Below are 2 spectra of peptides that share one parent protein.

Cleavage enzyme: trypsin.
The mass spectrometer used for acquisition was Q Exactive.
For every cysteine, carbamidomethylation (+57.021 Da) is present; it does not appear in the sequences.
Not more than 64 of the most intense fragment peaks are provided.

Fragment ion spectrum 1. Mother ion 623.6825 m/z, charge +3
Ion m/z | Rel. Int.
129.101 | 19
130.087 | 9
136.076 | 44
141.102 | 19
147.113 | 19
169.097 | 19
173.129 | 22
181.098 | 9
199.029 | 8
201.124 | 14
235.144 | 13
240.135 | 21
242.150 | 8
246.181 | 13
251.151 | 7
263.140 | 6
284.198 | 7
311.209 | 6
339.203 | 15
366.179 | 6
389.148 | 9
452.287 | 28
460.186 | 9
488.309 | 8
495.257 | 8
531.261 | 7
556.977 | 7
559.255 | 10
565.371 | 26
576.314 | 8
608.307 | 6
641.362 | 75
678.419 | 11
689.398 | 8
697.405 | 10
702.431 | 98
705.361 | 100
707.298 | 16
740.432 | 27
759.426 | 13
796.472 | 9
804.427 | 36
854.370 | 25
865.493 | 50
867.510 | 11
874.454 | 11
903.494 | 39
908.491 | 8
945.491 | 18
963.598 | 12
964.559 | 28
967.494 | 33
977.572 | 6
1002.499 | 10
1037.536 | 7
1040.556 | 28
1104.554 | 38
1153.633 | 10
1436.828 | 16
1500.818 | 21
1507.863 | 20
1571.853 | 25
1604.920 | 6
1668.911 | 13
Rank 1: LSPAAVLLHYVPSGM[+15.9949]AVK 99%
Ions assigned:
147.113 → y1 +K
246.181 → y2 +V
608.307 → y6
705.361 → y7 +P
804.427 → y8 +V
967.494 → y9 +Y
1104.554 → y10 +H
1500.818 → y14
1571.853 → y15 +A
1668.911 → y16 +P
556.977 → y16+++
201.124 → b2 +LS
129.101 → y1-H2O
130.087 → y1-NH3
641.362 → y7-CH4SO
740.432 → y8-CH4SO
903.494 → y9-CH4SO
1040.556 → y10-CH4SO
1153.633 → y11-CH4SO
1436.828 → y14-CH4SO
1507.863 → y15-CH4SO
1604.920 → y16-CH4SO
173.129 → a2
240.135 → int. PAA
242.150 → int. AAV
284.198 → int. AVL
339.203 → int. PAAV
389.148 → int. PSGM[+15.9949]
452.287 → int. PAAVL
460.186 → int. PSGM[+15.9949]A
559.255 → int. PSGM[+15.9949]AV
565.371 → int. PAAVLL
136.076 → imm(Y)
Likely co-fragmented peptide: VYTAMNELADGDVLEVK, charge 3, m/z 622.98; its peaks: b2 263.140, y4 488.309, y7 759.426, y8 874.454, y9 945.491

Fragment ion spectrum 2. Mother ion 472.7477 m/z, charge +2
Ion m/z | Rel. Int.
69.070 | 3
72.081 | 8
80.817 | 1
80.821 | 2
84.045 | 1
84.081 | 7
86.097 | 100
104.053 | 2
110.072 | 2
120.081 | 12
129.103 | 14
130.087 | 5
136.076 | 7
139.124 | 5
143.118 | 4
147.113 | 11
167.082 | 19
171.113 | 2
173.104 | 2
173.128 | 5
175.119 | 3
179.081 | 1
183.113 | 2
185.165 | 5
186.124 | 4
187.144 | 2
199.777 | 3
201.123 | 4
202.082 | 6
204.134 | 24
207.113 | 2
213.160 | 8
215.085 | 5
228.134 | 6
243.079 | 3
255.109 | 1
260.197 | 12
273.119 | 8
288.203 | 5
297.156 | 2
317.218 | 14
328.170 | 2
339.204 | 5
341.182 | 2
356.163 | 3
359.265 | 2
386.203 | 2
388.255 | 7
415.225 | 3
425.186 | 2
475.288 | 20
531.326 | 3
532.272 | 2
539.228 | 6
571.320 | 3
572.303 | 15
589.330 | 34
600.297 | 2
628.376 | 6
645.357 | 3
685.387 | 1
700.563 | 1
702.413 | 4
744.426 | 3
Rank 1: [-17.0265]-QMINSALGK 99%
Ions assigned:
147.113 → y1 +K
204.134 → y2 +G
317.218 → y3 +L
388.255 → y4 +A
475.288 → y5 +S
589.330 → y6 +N
702.413 → y7 +I
243.079 → b2 +[-17.0265]-QM
356.163 → b3 +I
129.103 → y1-H2O
130.087 → y1-NH3
186.124 → y2-H2O
571.320 → y6-H2O
572.303 → y6-NH3
685.387 → y7-NH3
539.228 → b5-H2O
84.045 → a1
215.085 → a2
328.170 → a3
143.118 → int. LG-CO
171.113 → int. LG
202.082 → int. NS
228.134 → int. IN
255.109 → int. NSA-H2O
273.119 → int. NSA
386.203 → int. INSA
84.081 → imm(K-NH3)
86.097 → imm(L/I)
104.053 → imm(M)

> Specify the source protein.
Protein-export membrane protein SecF (secF, A0A0B7GZZ2, Treponema phagedenis).

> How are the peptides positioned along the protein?
LSPAAVLLHYVPSGMAVK (135-152), QMINSALGK (199-207).

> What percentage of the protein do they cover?
Coverage 7% (27/410 residues).